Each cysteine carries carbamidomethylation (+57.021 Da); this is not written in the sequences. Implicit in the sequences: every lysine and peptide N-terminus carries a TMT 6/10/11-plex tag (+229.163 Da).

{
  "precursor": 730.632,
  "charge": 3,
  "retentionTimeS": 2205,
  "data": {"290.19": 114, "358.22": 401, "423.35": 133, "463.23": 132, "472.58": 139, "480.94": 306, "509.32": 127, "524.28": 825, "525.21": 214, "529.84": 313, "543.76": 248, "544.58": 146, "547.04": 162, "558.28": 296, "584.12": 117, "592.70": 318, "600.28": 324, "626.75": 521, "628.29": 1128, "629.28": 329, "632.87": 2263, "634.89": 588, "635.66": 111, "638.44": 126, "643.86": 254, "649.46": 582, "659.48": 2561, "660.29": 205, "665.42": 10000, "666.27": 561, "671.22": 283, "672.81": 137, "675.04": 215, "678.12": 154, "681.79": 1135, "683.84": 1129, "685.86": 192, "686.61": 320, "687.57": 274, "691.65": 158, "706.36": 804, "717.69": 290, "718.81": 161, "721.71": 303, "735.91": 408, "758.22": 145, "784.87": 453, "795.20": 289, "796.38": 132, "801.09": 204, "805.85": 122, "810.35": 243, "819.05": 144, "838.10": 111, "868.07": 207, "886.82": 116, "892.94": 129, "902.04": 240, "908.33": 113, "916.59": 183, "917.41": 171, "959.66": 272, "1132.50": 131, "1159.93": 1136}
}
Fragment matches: [(358.22, "b(1)"), (480.94, "b(7)-H3PO4^2+"), (524.28, "b(3)-H3PO4"), (525.21, "b(3)-H3PO4 13C"), (592.70, "b(9)-H3PO4^2+"), (628.29, "y(5)"), (629.28, "y(5) 13C"), (632.87, "b(9)-H2O^2+"), (643.86, "y(11)-H3PO4^2+"), (649.46, "b(10)-H3PO4^2+"), (683.84, "y(11)-H2O^2+"), (735.91, "y(13)-H3PO4^2+"), (784.87, "y(13)^2+"), (795.20, "y(6)"), (796.38, "y(6) 13C"), (810.35, "y(7)-H3PO4"), (902.04, "b(14)-H3PO4^2+"), (959.66, "b(15)-H3PO4^2+")]
Call: QPS[+79.9663]PSHDGS[+79.9663]LS[+79.9663]PLQDR - 0.90; QPSPS[+79.9663]HDGS[+79.9663]LS[+79.9663]PLQDR - 0.05
Mods: phosphorylation on S3, phosphorylation on S9 and phosphorylation on S11
Bonds covered: 4 of 15
Stretches of unproven order: P2-S3, P4-L10, P12-R16

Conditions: The biological material was derived from Homo sapiens. Recorded for this sample: strain: HEK293T; material: cells; extract: phosphopeptide enrichment (Fe-NTA); fraction: 2. Digestion of the proteins employed trypsin. Fragmentation was carried out by CID, with Orbitrap Fusion Lumos as the instrument. Fragment tolerance: 0.5 m/z.